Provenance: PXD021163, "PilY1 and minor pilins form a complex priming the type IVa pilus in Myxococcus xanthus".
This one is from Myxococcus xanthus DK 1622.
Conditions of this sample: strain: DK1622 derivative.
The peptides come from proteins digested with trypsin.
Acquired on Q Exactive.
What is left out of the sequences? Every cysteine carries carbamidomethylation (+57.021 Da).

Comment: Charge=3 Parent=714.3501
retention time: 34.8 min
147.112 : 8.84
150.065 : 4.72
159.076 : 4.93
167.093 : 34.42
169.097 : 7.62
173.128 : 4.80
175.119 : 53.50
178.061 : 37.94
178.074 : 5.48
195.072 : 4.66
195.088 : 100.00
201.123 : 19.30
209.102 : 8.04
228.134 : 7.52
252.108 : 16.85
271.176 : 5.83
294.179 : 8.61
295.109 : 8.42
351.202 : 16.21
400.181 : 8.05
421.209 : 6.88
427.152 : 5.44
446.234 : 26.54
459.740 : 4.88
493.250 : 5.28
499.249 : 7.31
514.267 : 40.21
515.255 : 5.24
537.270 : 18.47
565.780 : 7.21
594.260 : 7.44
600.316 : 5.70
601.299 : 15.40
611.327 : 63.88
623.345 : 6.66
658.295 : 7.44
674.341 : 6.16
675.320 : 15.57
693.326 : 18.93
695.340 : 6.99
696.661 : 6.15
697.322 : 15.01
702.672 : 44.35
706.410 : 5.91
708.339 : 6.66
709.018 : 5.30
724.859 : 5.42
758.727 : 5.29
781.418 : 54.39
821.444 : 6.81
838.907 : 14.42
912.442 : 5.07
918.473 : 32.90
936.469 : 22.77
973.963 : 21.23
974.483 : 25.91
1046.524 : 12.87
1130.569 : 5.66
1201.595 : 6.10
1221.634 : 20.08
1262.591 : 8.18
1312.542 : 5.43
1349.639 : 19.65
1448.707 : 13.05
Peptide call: GHGGGVEVVSSEQHGTTFTVR
Confidence: 0.99
Modified residues: none | Elemental formula: C90H141N29O32 | Precursor mass error: -0.6 ppm | Share of listed intensity explained: 50% | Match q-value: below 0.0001
Interpreted peaks: 159.076 (int(GT)), 167.093 (a2), 173.128 (int(TV-CO)), 175.119 (y1), 195.088 (b2), 201.123 (int(TV)), 252.108 (b3), 459.740 (y8(2+)), 515.255 (y9-NH3(2+)), 594.260 (b7), 623.345 (y5), 675.320 (y12(2+)), 693.326 (b8), 695.340 (y20(3+)), 708.339 (p-H2O(3+)), 724.859 (y13(2+)), 781.418 (y7), 838.907 (y15(2+)), 918.473 (y8), 936.469 (y18-H2O(2+)), 973.963 (y19(2+)), 1046.524 (y9), 1262.591 (y11), 1349.639 (y12), 1448.707 (y13)